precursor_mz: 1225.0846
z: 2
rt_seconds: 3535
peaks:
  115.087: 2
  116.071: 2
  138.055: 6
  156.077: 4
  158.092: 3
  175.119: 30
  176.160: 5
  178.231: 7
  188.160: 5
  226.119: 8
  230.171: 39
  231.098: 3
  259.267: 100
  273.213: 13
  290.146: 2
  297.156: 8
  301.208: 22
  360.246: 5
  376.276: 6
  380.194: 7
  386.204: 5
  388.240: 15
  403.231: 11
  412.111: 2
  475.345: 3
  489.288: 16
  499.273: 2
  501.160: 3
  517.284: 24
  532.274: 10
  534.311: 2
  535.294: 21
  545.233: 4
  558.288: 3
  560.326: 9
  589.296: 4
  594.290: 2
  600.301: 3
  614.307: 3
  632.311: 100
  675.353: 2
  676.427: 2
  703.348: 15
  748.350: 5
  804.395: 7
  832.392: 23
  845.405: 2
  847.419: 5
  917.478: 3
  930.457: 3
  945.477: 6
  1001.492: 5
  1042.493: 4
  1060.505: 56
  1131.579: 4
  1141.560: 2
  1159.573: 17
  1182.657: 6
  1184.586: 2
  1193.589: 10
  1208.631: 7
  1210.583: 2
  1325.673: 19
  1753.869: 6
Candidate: [+229.1629]-ASEN[+0.9840]AEIDVPQAM[+15.9949]VDTELDR [0.98]
Mods: a TMT 6/10/11-plex tag on the N-terminus, deamidation on N4 and oxidation on M13 | Formula: C98[13C]4H166N25[15N]O41S | Calculated monoisotopic mass: 2448.1529 Da | Mass error: +0.7 ppm | Share of listed intensity explained: 68% | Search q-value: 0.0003 | Protein: Trigger factor (tig, P80698) | Protein positions: 296-315 | Organism: Bacillus subtilis | Precursor neutral mass: 2448.155 Da
Ions assigned:
158.092 y1-NH3
175.119 y1
226.119 internal PQ
230.171 tag ion
231.098 internal TE
273.213 a1
290.146 y2
297.156 internal PQA
301.208 b1
360.246 a2
386.204 y3-NH3
388.240 b2
403.231 y3
489.288 a3
499.273 b3-H2O
517.284 b3
532.274 y4
632.311 b4
675.353 a5
703.348 b5
748.350 y6
804.395 a6
832.392 b6
847.419 y7
917.478 a7
930.457 y8-CH4SO
945.477 b7
1001.492 y9-CH4SO
1042.493 b8-H2O
1060.505 b8
1131.579 a9
1141.560 b9-H2O
1159.573 b9
1325.673 y12-CH4SO
1753.869 y16-CH4SO

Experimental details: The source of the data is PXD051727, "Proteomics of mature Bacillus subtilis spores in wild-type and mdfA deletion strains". The sample is from Bacillus subtilis PY79. The digest was prepared with trypsin. Spectra were acquired on Orbitrap Fusion.